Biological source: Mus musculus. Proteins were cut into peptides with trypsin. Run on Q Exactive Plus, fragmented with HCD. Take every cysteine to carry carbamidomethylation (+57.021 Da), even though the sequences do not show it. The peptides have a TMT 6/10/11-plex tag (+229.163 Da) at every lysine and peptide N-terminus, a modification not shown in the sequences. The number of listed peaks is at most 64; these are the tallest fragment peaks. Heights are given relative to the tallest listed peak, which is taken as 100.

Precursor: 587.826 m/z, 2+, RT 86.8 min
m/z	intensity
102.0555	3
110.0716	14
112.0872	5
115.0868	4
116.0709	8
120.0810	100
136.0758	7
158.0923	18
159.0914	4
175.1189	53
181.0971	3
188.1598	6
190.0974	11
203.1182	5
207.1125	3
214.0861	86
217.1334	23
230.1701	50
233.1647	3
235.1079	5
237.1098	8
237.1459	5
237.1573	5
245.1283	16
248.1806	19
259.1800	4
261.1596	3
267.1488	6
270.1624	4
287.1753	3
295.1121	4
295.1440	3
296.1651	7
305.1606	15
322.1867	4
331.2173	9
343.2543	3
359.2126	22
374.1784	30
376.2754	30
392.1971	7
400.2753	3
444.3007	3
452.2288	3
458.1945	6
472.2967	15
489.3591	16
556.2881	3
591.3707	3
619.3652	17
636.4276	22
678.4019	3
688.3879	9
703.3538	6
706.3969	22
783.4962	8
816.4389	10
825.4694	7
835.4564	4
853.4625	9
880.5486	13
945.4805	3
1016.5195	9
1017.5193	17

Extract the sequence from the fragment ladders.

Precursor m/z 587.826, charge 2+, neutral mass 1173.637 Da.

y-ion ladder, read starting at the C-terminus, from H2O plus a proton (19.018):
y1 175.1189: +156.1011 = R
y2 322.1867: +147.0678 = F
y4 556.2881: +234.1014 = a gap, perhaps A + Y, or F + S, or H + P
y5 703.3538: +147.0657 = F
y6 816.4389: +113.0851 = L/I
Last y -> MH+ (whole peptide): 358.21 = E with the terminal +229.16

b series, N-terminal residue first, counted from a proton (1.007):
b1 359.2126: +358.2053 = E with the terminal +229.16
b2 472.2967: +113.0841 = L/I
b3 619.3652: +147.0685 = F
b4 706.3969: +87.0317 = S
b5 853.4625: +147.0656 = F
End of the b ladder to MH+ - H2O: 303.17 = a gap, perhaps F + R

We match the spectrum to ELFSFFR, calculated mass 1173.639 Da. The ladders do not distinguish L from I.

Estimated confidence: 99%
Identified fragments: 102.0555 (Imm-E), 112.0872 (Imm-R-NH3), 120.0810 (Imm-F), 158.0923 (y1-NH3), 175.1189 (y1), 230.1701 (whole tag), 305.1606 (y2-NH3), 322.1867 (y2), 331.2173 (a1), 359.2126 (b1), 444.3007 (a2), 452.2288 (y3-NH3), 472.2967 (b2), 556.2881 (y4), 591.3707 (a3), 619.3652 (b3), 678.4019 (a4), 688.3879 (b4-H2O), 703.3538 (y5), 706.3969 (b4), 816.4389 (y6), 825.4694 (a5), 835.4564 (b5-H2O), 853.4625 (b5)